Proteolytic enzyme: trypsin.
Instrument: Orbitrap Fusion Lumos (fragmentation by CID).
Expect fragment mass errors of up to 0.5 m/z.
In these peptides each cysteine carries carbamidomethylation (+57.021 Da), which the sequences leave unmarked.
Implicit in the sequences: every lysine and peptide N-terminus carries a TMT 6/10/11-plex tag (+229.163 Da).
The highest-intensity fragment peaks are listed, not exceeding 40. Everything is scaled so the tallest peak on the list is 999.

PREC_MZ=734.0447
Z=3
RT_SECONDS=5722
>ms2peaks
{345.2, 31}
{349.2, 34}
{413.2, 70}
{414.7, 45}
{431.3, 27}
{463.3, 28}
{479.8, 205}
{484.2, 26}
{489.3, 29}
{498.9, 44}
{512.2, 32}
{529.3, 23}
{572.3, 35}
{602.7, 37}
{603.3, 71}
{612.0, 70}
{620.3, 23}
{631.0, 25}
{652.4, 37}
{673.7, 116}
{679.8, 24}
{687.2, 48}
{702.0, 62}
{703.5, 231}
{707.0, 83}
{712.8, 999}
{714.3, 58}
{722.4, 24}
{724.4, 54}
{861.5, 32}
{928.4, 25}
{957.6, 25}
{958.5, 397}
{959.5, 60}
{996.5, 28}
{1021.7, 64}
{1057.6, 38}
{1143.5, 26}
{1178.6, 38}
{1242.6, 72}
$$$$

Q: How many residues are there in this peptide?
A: 16 amino acid residues.

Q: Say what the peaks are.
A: y4+ 724.4; y5+ 861.5; y5++ 431.3; y6+ 958.5; y6++ 479.8; y7+ 1057.6; y7++ 529.3; y15++ 928.4; b1+ 345.2; b3+ 489.3; b4+ 603.3; b8+ 996.5; b8++ 498.9; b9+ 1143.5; b9++ 572.3; b10+ 1242.6; b15+++ 673.7; y3-H2O+ 349.2; b5-NH3+ 714.3; a5+ 703.5; y6+ iso1 959.5

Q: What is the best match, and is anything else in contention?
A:
* DSGNQPPAM(+15.99)VPHKGQY (99%)

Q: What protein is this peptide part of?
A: Glutathione S-transferase kappa 1 (Gstk1, P24473), residues 50 to 65.

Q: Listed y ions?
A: y4, y5, y6, y7 and y15.

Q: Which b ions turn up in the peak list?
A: b1, b3, b4, b8, b9, b10 and b15.

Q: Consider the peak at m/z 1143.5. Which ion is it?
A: Ion b9+ is the peak at m/z 1143.5: the first 9 residues (DSGNQPPAM), charge 1+.